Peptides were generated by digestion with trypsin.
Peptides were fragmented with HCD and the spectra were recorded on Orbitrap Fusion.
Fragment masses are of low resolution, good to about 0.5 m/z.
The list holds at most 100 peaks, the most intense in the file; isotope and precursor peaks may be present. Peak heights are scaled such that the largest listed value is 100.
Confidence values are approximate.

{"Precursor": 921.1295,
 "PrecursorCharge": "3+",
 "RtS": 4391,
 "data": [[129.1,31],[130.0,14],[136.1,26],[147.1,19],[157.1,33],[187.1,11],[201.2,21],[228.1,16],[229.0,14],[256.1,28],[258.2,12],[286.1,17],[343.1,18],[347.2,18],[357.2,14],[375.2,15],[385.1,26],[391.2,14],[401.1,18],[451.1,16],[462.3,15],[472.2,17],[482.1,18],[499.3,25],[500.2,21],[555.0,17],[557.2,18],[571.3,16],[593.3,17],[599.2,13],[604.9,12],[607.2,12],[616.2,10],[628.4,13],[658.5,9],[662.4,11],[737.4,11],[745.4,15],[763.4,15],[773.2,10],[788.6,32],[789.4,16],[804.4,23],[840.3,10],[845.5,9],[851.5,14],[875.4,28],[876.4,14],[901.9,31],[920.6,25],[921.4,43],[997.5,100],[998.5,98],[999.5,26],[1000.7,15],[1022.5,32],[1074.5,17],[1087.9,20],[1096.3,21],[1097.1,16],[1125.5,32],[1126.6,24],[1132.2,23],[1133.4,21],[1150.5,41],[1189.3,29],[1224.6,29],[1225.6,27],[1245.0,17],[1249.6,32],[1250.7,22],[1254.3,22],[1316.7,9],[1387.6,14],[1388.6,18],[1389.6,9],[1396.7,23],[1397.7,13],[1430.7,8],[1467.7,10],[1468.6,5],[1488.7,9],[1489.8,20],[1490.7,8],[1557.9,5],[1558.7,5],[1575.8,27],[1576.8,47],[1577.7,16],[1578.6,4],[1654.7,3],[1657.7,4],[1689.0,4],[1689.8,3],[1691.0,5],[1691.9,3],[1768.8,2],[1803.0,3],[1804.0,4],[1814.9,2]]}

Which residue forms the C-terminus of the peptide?
K, that is, lysine.

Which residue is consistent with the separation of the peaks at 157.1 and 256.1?
Difference 99.0, in line with valine (V) (residue mass 99.1).

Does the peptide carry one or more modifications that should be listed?
No modifications to list.

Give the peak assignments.
mz,ion
147.1,y1+
391.2,y3+
462.3,y4+
662.4,y6+
763.4,y7+
997.5,y9+
499.3,y9++
1125.5,y10+
1224.6,y11+
1387.6,y12+
1488.7,y13+
1575.8,y14+
788.6,y14++
1689.0,y15+
1803.0,y16+
901.9,y16++
1096.3,y20++
1189.3,y22++
157.1,b2+
256.1,b3+
385.1,b4+
571.3,b6+
773.2,b8+
1150.5,b22++
1557.9,y14-H2O+
482.1,b5-H2O+
628.4,b13-H2O++
228.1,a3+
472.2,a5+
129.1,a2+ or y1-H2O+
745.4,y7-H2O+ or y13++
136.1,immonium Y
1126.6,y10+ 13C
1225.6,y11+ 13C
1558.7,y14-H2O+ 13C
1689.8,y15+ 13C

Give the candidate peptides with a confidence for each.
VGVEDASDSVNISTYVQPHTTVAMLK, probability 99%

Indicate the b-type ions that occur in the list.
b2, b3, b4, b6, b8 and b22.